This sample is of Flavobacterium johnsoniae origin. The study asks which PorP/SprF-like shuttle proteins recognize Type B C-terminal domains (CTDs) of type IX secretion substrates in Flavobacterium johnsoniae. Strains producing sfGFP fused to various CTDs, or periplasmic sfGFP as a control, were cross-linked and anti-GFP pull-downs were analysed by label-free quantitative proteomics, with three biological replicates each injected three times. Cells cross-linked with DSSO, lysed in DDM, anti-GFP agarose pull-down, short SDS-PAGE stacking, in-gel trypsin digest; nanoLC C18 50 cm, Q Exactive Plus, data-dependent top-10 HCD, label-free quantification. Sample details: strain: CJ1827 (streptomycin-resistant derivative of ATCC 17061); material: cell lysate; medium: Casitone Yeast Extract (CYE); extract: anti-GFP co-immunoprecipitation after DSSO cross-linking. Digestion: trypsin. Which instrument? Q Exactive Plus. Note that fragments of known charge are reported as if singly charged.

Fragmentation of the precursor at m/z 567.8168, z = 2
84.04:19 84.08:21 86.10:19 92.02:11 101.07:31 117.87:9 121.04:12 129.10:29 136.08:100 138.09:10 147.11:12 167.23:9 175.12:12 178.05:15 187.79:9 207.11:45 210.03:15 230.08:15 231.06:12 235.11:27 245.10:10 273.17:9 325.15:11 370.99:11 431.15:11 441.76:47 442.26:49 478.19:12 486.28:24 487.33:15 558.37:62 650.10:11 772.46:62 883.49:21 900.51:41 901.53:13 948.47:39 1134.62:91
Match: YAQDVAALKR [99%]
Mods: none | Elemental formula: C50H83N15O15 | Monoisotopic mass: 1133.6193 Da | Explained intensity: 65% | Source protein: Protein involved in gliding motility SprD (SAMN05444388_108159, A0A1M5RII7) | Position in protein: 1414-1423 | Neutral mass: 1133.619 Da | Residues whose order the peaks leave open: A7-K9
Labelled peaks:
Q-NH3 immonium 84.04
K-NH3 immonium 84.08
L/I immonium 86.10
Q immonium 101.07
Y immonium 136.08
y1 175.12
a2 207.11
b2 235.11
y8-H2O++ 441.76
y8-NH3++ 442.26
b4 478.19
y9++ 486.28
y4 487.33
y5 558.37
y7 772.46
p 1134.62